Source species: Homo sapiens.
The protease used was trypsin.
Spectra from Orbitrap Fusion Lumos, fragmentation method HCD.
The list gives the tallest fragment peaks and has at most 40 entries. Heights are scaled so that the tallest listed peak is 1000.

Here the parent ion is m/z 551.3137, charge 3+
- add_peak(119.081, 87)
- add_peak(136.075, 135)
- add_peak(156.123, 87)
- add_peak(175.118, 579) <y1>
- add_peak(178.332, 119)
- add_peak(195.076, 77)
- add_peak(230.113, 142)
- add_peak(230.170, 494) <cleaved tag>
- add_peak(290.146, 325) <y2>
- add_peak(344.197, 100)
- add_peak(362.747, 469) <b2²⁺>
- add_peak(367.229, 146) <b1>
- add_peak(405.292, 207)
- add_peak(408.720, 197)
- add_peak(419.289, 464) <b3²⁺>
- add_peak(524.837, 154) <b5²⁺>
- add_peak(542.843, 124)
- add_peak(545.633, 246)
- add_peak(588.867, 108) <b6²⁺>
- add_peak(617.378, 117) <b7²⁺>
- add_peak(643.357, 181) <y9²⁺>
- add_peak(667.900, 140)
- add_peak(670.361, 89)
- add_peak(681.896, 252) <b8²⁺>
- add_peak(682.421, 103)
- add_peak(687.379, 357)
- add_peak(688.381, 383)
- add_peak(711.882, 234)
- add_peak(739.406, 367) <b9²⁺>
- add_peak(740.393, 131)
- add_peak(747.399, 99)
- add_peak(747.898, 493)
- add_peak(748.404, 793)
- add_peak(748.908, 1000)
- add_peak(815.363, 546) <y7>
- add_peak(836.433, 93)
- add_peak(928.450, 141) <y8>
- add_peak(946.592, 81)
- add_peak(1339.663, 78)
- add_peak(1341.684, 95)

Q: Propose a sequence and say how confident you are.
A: (tmt)-HK(tmt)LPNQGEDR, secure